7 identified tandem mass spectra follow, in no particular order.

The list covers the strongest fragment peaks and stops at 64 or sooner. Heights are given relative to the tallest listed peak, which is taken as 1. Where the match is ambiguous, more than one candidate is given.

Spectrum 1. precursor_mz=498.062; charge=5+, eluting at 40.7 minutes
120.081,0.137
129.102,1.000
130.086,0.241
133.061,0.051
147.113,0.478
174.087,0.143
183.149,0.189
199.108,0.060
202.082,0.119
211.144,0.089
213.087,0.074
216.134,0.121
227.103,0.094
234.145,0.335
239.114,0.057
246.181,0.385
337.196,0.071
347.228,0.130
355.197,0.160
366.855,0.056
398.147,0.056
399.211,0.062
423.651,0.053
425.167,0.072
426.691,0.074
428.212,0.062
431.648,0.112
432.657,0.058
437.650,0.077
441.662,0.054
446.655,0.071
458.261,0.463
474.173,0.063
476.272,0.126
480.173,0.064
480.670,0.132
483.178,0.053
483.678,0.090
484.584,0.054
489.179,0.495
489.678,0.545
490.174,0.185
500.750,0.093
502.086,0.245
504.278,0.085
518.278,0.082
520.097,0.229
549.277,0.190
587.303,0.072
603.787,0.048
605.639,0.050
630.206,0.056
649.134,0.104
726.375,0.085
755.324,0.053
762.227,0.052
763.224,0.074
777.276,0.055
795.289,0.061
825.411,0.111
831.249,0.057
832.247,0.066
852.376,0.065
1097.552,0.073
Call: KLETDTHPLPEKPPDDSKPDVK [fairly high, 90%]
Peak annotations:
120.081,0.137 (?)
129.102,1.000 (y1-H2O)
130.086,0.241 (y1-NH3)
133.061,0.051 (?)
147.113,0.478 (y1)
174.087,0.143 (?)
183.149,0.189 (?)
199.108,0.060 (?)
202.082,0.119 (?)
211.144,0.089 (?)
213.087,0.074 (?)
216.134,0.121 (?)
227.103,0.094 (?)
234.145,0.335 (?)
239.114,0.057 (?)
246.181,0.385 (y2)
337.196,0.071 (y6²⁺)
347.228,0.130 (?)
355.197,0.160 (int PEK)
366.855,0.056 (?)
398.147,0.056 (?)
399.211,0.062 (?)
423.651,0.053 (?)
425.167,0.072 (int PPDD)
426.691,0.074 (?)
428.212,0.062 (int DSKP)
431.648,0.112 (?)
432.657,0.058 (?)
437.650,0.077 (?)
441.662,0.054 (?)
446.655,0.071 (?)
458.261,0.463 (y4)
474.173,0.063 (?)
476.272,0.126 (?)
480.173,0.064 (?)
480.670,0.132 (?)
483.178,0.053 (?)
483.678,0.090 (?)
484.584,0.054 (y13³⁺)
489.179,0.495 (?)
489.678,0.545 (?)
490.174,0.185 (?)
500.750,0.093 (y9²⁺)
502.086,0.245 (?)
504.278,0.085 (?)
518.278,0.082 (b9²⁺)
520.097,0.229 (?)
549.277,0.190 (y10²⁺)
587.303,0.072 (b5)
603.787,0.048 (?)
605.639,0.050 (?)
630.206,0.056 (?)
649.134,0.104 (?)
726.375,0.085 (y13²⁺)
755.324,0.053 (?)
762.227,0.052 (?)
763.224,0.074 (?)
777.276,0.055 (?)
795.289,0.061 (?)
825.411,0.111 (b7)
831.249,0.057 (?)
832.247,0.066 (?)
852.376,0.065 (?)
1097.552,0.073 (y10)

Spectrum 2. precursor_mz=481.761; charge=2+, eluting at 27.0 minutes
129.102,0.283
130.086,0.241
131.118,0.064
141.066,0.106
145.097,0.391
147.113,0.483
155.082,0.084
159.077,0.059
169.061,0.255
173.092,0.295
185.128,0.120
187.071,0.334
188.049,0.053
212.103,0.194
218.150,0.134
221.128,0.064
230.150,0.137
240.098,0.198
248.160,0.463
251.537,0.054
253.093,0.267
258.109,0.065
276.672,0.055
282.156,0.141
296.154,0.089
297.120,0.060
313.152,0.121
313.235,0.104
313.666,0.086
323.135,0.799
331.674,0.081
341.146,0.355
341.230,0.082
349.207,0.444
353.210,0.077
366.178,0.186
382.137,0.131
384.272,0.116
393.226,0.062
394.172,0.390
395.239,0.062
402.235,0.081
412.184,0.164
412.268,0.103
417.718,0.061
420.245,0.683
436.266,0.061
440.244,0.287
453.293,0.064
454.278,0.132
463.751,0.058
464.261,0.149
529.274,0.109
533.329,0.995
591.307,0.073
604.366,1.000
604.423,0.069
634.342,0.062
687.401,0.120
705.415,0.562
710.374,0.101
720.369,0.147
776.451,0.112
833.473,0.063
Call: EGATALATTK [high, 99%]
Peak annotations:
129.102,0.283 (y1-H2O)
130.086,0.241 (y1-NH3)
131.118,0.064 (?)
141.066,0.106 (?)
145.097,0.391 (int AT-CO)
147.113,0.483 (y1)
155.082,0.084 (int AT-H2O)
159.077,0.059 (a2)
169.061,0.255 (b2-H2O)
173.092,0.295 (int AT)
185.128,0.120 (int AL)
187.071,0.334 (b2)
188.049,0.053 (?)
212.103,0.194 (?)
218.150,0.134 (?)
221.128,0.064 (?)
230.150,0.137 (y2-H2O)
240.098,0.198 (b3-H2O)
248.160,0.463 (y2)
251.537,0.054 (?)
253.093,0.267 (?)
258.109,0.065 (b3)
276.672,0.055 (?)
282.156,0.141 (?)
296.154,0.089 (?)
297.120,0.060 (?)
313.152,0.121 (?)
313.235,0.104 (?)
313.666,0.086 (?)
323.135,0.799 (?)
331.674,0.081 (?)
341.146,0.355 (b4-H2O)
341.230,0.082 (?)
349.207,0.444 (y3)
353.210,0.077 (y7²⁺)
366.178,0.186 (?)
382.137,0.131 (?)
384.272,0.116 (?)
393.226,0.062 (?)
394.172,0.390 (?)
395.239,0.062 (?)
402.235,0.081 (y4-H2O)
412.184,0.164 (b5-H2O)
412.268,0.103 (?)
417.718,0.061 (?)
420.245,0.683 (y4)
436.266,0.061 (?)
440.244,0.287 (?)
453.293,0.064 (?)
454.278,0.132 (?)
463.751,0.058 (?)
464.261,0.149 (?)
529.274,0.109 (?)
533.329,0.995 (y5)
591.307,0.073 (?)
604.366,1.000 (y6)
604.423,0.069 (?)
634.342,0.062 (?)
687.401,0.120 (y7-H2O)
705.415,0.562 (y7)
710.374,0.101 (?)
720.369,0.147 (?)
776.451,0.112 (y8)
833.473,0.063 (y9)

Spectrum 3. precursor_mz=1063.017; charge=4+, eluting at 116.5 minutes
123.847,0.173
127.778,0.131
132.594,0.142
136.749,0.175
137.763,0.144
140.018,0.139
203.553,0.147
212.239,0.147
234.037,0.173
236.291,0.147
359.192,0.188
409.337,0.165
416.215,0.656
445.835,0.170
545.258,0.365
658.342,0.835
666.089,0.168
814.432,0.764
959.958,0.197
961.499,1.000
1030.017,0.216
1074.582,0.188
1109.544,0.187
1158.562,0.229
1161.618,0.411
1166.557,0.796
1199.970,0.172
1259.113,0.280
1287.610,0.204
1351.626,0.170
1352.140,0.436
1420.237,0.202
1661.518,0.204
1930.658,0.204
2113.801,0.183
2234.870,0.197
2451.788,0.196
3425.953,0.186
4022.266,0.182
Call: YYNFNLFHSIRSGFIAQTGDPSGEGSGGQSIFGVLEGPDK [fairly high, 90%]
Peak annotations:
123.847,0.173 (?)
127.778,0.131 (?)
132.594,0.142 (?)
136.749,0.175 (?)
137.763,0.144 (?)
140.018,0.139 (?)
203.553,0.147 (?)
212.239,0.147 (?)
234.037,0.173 (?)
236.291,0.147 (?)
359.192,0.188 (y3)
409.337,0.165 (?)
416.215,0.656 (y4)
445.835,0.170 (?)
545.258,0.365 (y5)
658.342,0.835 (y6)
666.089,0.168 (?)
814.432,0.764 (y8)
959.958,0.197 (?)
961.499,1.000 (y9)
1030.017,0.216 (b17²⁺)
1074.582,0.188 (y10)
1109.544,0.187 (?)
1158.562,0.229 (?)
1161.618,0.411 (y11)
1166.557,0.796 (b20²⁺)
1199.970,0.172 (?)
1259.113,0.280 (?)
1287.610,0.204 (?)
1351.626,0.170 (b24²⁺)
1352.140,0.436 (?)
1420.237,0.202 (?)
1661.518,0.204 (?)
1930.658,0.204 (?)
2113.801,0.183 (?)
2234.870,0.197 (?)
2451.788,0.196 (?)
3425.953,0.186 (?)
4022.266,0.182 (?)

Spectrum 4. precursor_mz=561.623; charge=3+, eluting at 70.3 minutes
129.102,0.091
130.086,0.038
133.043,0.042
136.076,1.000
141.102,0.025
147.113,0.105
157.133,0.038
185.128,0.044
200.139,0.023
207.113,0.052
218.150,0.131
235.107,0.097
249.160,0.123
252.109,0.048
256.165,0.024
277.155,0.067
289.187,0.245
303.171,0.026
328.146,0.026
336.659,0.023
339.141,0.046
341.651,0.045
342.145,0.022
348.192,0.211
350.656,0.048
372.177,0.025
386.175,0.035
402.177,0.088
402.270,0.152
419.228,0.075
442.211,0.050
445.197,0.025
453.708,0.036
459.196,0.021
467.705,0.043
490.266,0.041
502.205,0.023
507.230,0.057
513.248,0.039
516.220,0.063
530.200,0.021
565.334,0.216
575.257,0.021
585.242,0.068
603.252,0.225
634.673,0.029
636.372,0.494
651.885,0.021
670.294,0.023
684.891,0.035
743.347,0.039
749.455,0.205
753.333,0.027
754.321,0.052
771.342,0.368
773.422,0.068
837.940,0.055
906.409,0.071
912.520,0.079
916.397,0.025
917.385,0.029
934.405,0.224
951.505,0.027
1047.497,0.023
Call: TYHNSPAYLAYIAAK [high, 99%]
Peak annotations:
129.102,0.091 (y1-H2O)
130.086,0.038 (y1-NH3)
133.043,0.042 (?)
136.076,1.000 (imm(Y))
141.102,0.025 (?)
147.113,0.105 (y1)
157.133,0.038 (int LA-CO)
185.128,0.044 (int LA)
200.139,0.023 (y2-H2O)
207.113,0.052 (int AY-CO)
218.150,0.131 (y2)
235.107,0.097 (int AY)
249.160,0.123 (int YL-CO)
252.109,0.048 (int HN)
256.165,0.024 (int IAA)
277.155,0.067 (int YL)
289.187,0.245 (y3)
303.171,0.026 (?)
328.146,0.026 (?)
336.659,0.023 (?)
339.141,0.046 (int HNS)
341.651,0.045 (b6-H2O²⁺)
342.145,0.022 (b6-NH3²⁺)
348.192,0.211 (int AYL)
350.656,0.048 (b6²⁺)
372.177,0.025 (?)
386.175,0.035 (b7²⁺)
402.177,0.088 (b3)
402.270,0.152 (y4)
419.228,0.075 (int AYLA)
442.211,0.050 (?)
445.197,0.025 (?)
453.708,0.036 (?)
459.196,0.021 (b8-NH3²⁺)
467.705,0.043 (b8²⁺)
490.266,0.041 (?)
502.205,0.023 (int YHNS)
507.230,0.057 (?)
513.248,0.039 (?)
516.220,0.063 (b4)
530.200,0.021 (?)
565.334,0.216 (y5)
575.257,0.021 (a5)
585.242,0.068 (b5-H2O)
603.252,0.225 (b5)
634.673,0.029 (?)
636.372,0.494 (y6)
651.885,0.021 (?)
670.294,0.023 (?)
684.891,0.035 (?)
743.347,0.039 (a7)
749.455,0.205 (y7)
753.333,0.027 (b7-H2O)
754.321,0.052 (b7-NH3)
771.342,0.368 (b7)
773.422,0.068 (?)
837.940,0.055 (?)
906.409,0.071 (a8)
912.520,0.079 (y8)
916.397,0.025 (b8-H2O)
917.385,0.029 (b8-NH3)
934.405,0.224 (b8)
951.505,0.027 (?)
1047.497,0.023 (b9)

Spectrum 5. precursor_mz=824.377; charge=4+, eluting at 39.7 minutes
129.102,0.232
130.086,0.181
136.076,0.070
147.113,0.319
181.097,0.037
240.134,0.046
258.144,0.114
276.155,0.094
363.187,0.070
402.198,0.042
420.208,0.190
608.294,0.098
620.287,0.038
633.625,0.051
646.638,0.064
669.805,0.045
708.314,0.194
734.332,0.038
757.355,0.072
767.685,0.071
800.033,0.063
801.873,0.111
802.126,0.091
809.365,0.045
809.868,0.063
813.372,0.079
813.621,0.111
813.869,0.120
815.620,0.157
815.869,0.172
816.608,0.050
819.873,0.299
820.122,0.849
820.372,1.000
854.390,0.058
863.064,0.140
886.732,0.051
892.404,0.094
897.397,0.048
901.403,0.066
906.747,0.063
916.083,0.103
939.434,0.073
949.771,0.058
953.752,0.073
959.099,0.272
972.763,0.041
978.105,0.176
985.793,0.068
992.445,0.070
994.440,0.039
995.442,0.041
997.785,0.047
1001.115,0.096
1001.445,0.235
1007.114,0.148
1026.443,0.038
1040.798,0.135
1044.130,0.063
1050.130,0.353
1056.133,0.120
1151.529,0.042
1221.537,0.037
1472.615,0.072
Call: YC(+57.02)RLDGQTPHEDRNRQIEEYNAEGSEK [high, 99%]
Peak annotations:
129.102,0.232 (y1-H2O)
130.086,0.181 (y1-NH3)
136.076,0.070 (imm(Y))
147.113,0.319 (y1)
181.097,0.037 (?)
240.134,0.046 (?)
258.144,0.114 (y2-H2O)
276.155,0.094 (y2)
363.187,0.070 (y3)
402.198,0.042 (y4-H2O)
420.208,0.190 (y4)
608.294,0.098 (y15³⁺)
620.287,0.038 (y6)
633.625,0.051 (b15³⁺)
646.638,0.064 (y16³⁺)
669.805,0.045 (?)
708.314,0.194 (b5)
734.332,0.038 (y7)
757.355,0.072 (?)
767.685,0.071 (y19³⁺)
800.033,0.063 (b19³⁺)
801.873,0.111 (?)
802.126,0.091 (?)
809.365,0.045 (?)
809.868,0.063 (?)
813.372,0.079 (?)
813.621,0.111 (?)
813.869,0.120 (?)
815.620,0.157 (?)
815.869,0.172 (?)
816.608,0.050 (?)
819.873,0.299 (p-H2O⁴⁺)
820.122,0.849 (p-NH3⁴⁺)
820.372,1.000 (p-NH3⁴⁺+i)
854.390,0.058 (b20³⁺)
863.064,0.140 (y22³⁺)
886.732,0.051 (?)
892.404,0.094 (b21³⁺)
897.397,0.048 (y8)
901.403,0.066 (y23³⁺)
906.747,0.063 (?)
916.083,0.103 (b22³⁺)
939.434,0.073 (?)
949.771,0.058 (?)
953.752,0.073 (?)
959.099,0.272 (b23³⁺)
972.763,0.041 (?)
978.105,0.176 (b24³⁺)
985.793,0.068 (?)
992.445,0.070 (?)
994.440,0.039 (b8)
995.442,0.041 (b8+i)
997.785,0.047 (?)
1001.115,0.096 (?)
1001.445,0.235 (?)
1007.114,0.148 (b25³⁺)
1026.443,0.038 (y9)
1040.798,0.135 (?)
1044.130,0.063 (?)
1050.130,0.353 (b26³⁺)
1056.133,0.120 (?)
1151.529,0.042 (?)
1221.537,0.037 (?)
1472.615,0.072 (b12)

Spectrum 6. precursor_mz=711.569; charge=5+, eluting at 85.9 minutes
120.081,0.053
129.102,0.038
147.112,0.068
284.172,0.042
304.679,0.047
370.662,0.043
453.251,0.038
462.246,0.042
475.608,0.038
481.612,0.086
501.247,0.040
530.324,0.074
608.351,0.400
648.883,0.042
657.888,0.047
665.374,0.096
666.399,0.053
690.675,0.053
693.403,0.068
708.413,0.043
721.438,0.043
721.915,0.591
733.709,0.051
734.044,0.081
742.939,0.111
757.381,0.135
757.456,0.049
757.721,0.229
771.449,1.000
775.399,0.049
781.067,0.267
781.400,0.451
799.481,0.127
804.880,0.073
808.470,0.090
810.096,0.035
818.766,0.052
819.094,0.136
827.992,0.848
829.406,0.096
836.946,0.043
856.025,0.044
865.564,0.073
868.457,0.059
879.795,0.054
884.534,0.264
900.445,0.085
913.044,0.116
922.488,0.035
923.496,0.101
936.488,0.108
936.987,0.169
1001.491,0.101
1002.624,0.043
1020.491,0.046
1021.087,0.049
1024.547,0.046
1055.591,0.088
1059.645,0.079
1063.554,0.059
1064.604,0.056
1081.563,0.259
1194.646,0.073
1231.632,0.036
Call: YTLRSHFDGVRALAFHPTEAALVTASEDHTLK [fairly high, 90%]
Peak annotations:
120.081,0.053 (imm(F))
129.102,0.038 (y1-H2O)
147.112,0.068 (y1)
284.172,0.042 (?)
304.679,0.047 (?)
370.662,0.043 (?)
453.251,0.038 (?)
462.246,0.042 (?)
475.608,0.038 (?)
481.612,0.086 (?)
501.247,0.040 (y9²⁺)
530.324,0.074 (?)
608.351,0.400 (?)
648.883,0.042 (?)
657.888,0.047 (?)
665.374,0.096 (?)
666.399,0.053 (?)
690.675,0.053 (?)
693.403,0.068 (?)
708.413,0.043 (?)
721.438,0.043 (?)
721.915,0.591 (?)
733.709,0.051 (b19³⁺)
734.044,0.081 (b19³⁺+i)
742.939,0.111 (?)
757.381,0.135 (b20³⁺)
757.456,0.049 (?)
757.721,0.229 (b20³⁺+i)
771.449,1.000 (?)
775.399,0.049 (?)
781.067,0.267 (b21³⁺)
781.400,0.451 (b21³⁺+i)
799.481,0.127 (?)
804.880,0.073 (?)
808.470,0.090 (?)
810.096,0.035 (?)
818.766,0.052 (b22³⁺)
819.094,0.136 (b22³⁺+i)
827.992,0.848 (?)
829.406,0.096 (y7)
836.946,0.043 (?)
856.025,0.044 (?)
865.564,0.073 (?)
868.457,0.059 (?)
879.795,0.054 (?)
884.534,0.264 (?)
900.445,0.085 (y8)
913.044,0.116 (?)
922.488,0.035 (?)
923.496,0.101 (?)
936.488,0.108 (b16²⁺)
936.987,0.169 (b16²⁺+i)
1001.491,0.101 (y9)
1002.624,0.043 (?)
1020.491,0.046 (b8)
1021.087,0.049 (?)
1024.547,0.046 (?)
1055.591,0.088 (?)
1059.645,0.079 (?)
1063.554,0.059 (?)
1064.604,0.056 (?)
1081.563,0.259 (?)
1194.646,0.073 (?)
1231.632,0.036 (?)

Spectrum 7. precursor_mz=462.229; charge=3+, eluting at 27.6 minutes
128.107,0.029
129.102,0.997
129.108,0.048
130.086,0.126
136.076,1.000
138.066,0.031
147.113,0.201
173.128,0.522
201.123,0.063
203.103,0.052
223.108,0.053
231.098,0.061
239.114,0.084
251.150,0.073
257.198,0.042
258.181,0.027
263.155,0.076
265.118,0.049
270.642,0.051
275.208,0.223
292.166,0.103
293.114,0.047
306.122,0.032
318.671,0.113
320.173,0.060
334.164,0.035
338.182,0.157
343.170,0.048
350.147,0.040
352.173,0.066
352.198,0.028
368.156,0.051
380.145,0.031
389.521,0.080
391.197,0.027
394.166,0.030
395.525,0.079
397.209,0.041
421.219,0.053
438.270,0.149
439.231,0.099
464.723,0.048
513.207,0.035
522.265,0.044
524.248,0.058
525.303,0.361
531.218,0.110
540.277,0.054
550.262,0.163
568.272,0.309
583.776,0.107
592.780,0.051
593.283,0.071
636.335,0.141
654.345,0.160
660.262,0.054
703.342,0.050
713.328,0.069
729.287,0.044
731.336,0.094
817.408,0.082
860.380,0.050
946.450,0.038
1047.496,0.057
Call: SLHTEYESYKK [high, 99%]
Peak annotations:
128.107,0.029 (?)
129.102,0.997 (y1-H2O)
129.108,0.048 (?)
130.086,0.126 (y1-NH3)
136.076,1.000 (imm(Y))
138.066,0.031 (?)
147.113,0.201 (y1)
173.128,0.522 (a2)
201.123,0.063 (b2)
203.103,0.052 (int TE-CO)
223.108,0.053 (?)
231.098,0.061 (int TE)
239.114,0.084 (int HT)
251.150,0.073 (int LH)
257.198,0.042 (y2-H2O)
258.181,0.027 (y2-NH3)
263.155,0.076 (y4²⁺)
265.118,0.049 (int EY-CO)
270.642,0.051 (?)
275.208,0.223 (y2)
292.166,0.103 (int YK)
293.114,0.047 (int EY)
306.122,0.032 (?)
318.671,0.113 (y5-H2O²⁺)
320.173,0.060 (b3-H2O)
334.164,0.035 (?)
338.182,0.157 (b3)
343.170,0.048 (?)
350.147,0.040 (int HTE-H2O)
352.173,0.066 (?)
352.198,0.028 (int LHT)
368.156,0.051 (int HTE)
380.145,0.031 (int YES)
389.521,0.080 (?)
391.197,0.027 (?)
394.166,0.030 (?)
395.525,0.079 (y9³⁺)
397.209,0.041 (?)
421.219,0.053 (b4-H2O)
438.270,0.149 (y3)
439.231,0.099 (b4)
464.723,0.048 (y7-H2O²⁺)
513.207,0.035 (?)
522.265,0.044 (?)
524.248,0.058 (y8²⁺)
525.303,0.361 (y4)
531.218,0.110 (int HTEY)
540.277,0.054 (a5)
550.262,0.163 (b5-H2O)
568.272,0.309 (b5)
583.776,0.107 (y9-H2O²⁺)
592.780,0.051 (y9²⁺)
593.283,0.071 (y9²⁺+i)
636.335,0.141 (y5-H2O)
654.345,0.160 (y5)
660.262,0.054 (?)
703.342,0.050 (a6)
713.328,0.069 (b6-H2O)
729.287,0.044 (?)
731.336,0.094 (b6)
817.408,0.082 (y6)
860.380,0.050 (b7)
946.450,0.038 (y7)
1047.496,0.057 (y8)

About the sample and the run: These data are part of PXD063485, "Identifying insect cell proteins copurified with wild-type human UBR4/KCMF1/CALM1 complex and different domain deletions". The origin of the sample is Trichoplusia ni. Digestion of the proteins employed trypsin. The instrument was Orbitrap Exploris 480, and the fragmentation method was HCD.